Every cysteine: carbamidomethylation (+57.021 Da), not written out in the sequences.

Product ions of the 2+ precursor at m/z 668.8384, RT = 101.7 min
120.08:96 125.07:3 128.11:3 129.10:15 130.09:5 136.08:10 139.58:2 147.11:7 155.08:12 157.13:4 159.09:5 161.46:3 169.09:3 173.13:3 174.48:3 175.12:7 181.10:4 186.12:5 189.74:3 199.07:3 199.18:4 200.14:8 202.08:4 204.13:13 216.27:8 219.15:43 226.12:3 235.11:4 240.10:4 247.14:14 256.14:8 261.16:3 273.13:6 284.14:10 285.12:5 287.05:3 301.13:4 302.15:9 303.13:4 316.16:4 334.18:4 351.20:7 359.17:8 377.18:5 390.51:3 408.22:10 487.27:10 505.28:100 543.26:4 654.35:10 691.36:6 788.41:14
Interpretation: VFSNTPWPGFGK 0.99
Modifications: none; Theoretical neutral mass: 1335.6612 Da; Mass error: +0.8 ppm; Share of listed intensity explained: 77%; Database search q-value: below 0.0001; Source protein: Lipopolysaccharide core biosynthesis glycosyl transferase (waaE, B4F0X8); Residues: 55-66
Peak labels: 120.08 is F immonium; 129.10 is y_1-H2O; 130.09 is y_1-NH3; 147.11 is y_1; 155.08 is int PG; 159.09 is W immonium; 186.12 is y_2-H2O; 202.08 is int SN; 204.13 is y_2; 219.15 is a_2; 235.11 is int FS; 247.14 is b_2; 256.14 is int PW-CO; 284.14 is int PW; 285.12 is int SNT-H2O; 302.15 is int PGF; 303.13 is int SNT; 316.16 is b_3-H2O; 334.18 is b_3; 351.20 is y_3; 359.17 is int PGFG; 408.22 is y_4; 505.28 is y_5; 691.36 is y_6; 788.41 is y_7

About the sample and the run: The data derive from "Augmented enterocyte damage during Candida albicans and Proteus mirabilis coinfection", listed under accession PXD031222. Species listed for the study: Candida albicans and Proteus mirabilis HI4320. Sample conditions: strain: HI4320; medium: KBM cell culture medium; treatment: none (unconditioned medium); time: 5 h. Digest: trypsin. MS used: Q Exactive HF.